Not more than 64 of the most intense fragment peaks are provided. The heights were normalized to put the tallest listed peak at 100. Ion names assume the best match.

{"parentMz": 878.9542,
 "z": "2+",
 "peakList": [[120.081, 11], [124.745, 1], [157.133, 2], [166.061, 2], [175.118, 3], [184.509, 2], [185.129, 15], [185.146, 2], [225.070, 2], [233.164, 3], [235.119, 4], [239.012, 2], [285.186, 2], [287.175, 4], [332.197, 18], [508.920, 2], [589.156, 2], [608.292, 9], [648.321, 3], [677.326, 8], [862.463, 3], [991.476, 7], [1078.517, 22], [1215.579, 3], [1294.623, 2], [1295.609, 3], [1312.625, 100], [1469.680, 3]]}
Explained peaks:
175.118: y1
677.326: y5
991.476: y8
1078.517: y9
1215.579: y10
608.292: y10++
1312.625: y11
185.129: b2
332.197: b3
1294.623: y11-H2O
1295.609: y11-NH3
862.463: b8-H2O
157.133: a2
235.119: PH internal
120.081: imm(F)
ID: AIFIPHSNSLPFEER
P(correct): 99%
Other possibilities: n/a
Modified residues: none; Calculated mass: 1755.8944 Da; Mass error: -0.3 ppm; Intensity explained: 87%; Backbone bonds with an ion: 8 of 14; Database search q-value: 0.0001; Protein: Sarcolemmal membrane-associated protein isoform X1 (LOC113498501, A0A7E5W147); Protein positions: 41-55; Organism: Trichoplusia ni; Stretches of unproven order: A1-I2, N8-L10, P11-E14

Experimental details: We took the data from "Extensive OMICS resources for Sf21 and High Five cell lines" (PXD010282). The study's record names Spodoptera frugiperda and Trichoplusia ni. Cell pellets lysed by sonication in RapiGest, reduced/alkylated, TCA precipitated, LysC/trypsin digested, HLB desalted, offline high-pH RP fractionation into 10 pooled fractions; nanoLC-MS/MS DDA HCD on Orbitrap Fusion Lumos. Sample conditions: strain: High Five; material: cells; extract: tryptic peptides, high pH reversed-phase prefractionated; method: MaxQuant Andromeda peak list, HCD FTMS. Proteins were proteolysed with trypsin. Note that fragments of known charge are reported as if singly charged.